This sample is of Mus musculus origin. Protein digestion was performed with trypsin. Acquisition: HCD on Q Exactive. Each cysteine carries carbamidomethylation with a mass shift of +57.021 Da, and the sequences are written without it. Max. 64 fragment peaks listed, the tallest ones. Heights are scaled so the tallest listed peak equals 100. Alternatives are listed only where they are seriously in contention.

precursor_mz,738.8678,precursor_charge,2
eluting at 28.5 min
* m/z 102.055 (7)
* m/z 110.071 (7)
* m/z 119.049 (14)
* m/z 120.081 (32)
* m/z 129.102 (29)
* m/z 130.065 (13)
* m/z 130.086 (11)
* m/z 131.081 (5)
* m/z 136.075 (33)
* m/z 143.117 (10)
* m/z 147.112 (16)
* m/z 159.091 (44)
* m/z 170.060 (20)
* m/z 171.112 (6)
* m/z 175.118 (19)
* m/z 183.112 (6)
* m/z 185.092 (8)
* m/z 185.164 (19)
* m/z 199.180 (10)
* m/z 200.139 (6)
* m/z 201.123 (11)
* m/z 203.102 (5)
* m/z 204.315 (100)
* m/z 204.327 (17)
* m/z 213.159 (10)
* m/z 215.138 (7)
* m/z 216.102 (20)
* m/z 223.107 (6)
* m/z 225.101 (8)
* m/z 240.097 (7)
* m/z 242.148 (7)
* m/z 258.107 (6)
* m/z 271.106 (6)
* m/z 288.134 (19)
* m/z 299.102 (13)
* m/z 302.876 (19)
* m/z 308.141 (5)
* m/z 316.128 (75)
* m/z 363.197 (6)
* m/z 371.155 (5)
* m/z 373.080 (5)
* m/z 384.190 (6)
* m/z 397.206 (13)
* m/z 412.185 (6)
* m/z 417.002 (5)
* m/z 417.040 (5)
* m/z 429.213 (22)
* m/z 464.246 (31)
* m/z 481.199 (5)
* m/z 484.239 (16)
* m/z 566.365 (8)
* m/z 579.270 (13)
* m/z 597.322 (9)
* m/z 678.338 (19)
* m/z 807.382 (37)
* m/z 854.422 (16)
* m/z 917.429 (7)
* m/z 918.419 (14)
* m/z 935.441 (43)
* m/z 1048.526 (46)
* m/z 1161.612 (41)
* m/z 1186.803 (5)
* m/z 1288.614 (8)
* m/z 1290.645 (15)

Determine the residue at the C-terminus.
Arginine (R)

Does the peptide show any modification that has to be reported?
Reportable modification: yes; deamidation on Q6.

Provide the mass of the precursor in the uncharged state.
1475.721 Da, found by subtracting 1.00728 from the m/z and multiplying the difference by 2.

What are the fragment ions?
175.118 y1 +R, 363.197 y3 +ST, 464.246 y4 +T, 579.270 y5 +D, 678.338 y6 +V, 807.382 y7 +Q(+0.98), 935.441 y8 +Q, 1048.526 y9 +L, 1161.612 y10 +L, 1290.645 y11 +E, 316.128 b2 +WE, 429.213 b3 +L, 917.429 y8-H2O, 918.419 y8-NH3, 288.134 a2, 242.148 int(LQ), 258.107 int(QQ(+0.98)), 102.055 imm. E, 159.091 imm. W

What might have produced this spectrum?
* WELLQQ(+0.98)VDTSTR (near certain, 99%)

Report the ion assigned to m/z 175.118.
m/z 175.118 corresponds to y1, i.e. the last residue (R), charge 1+.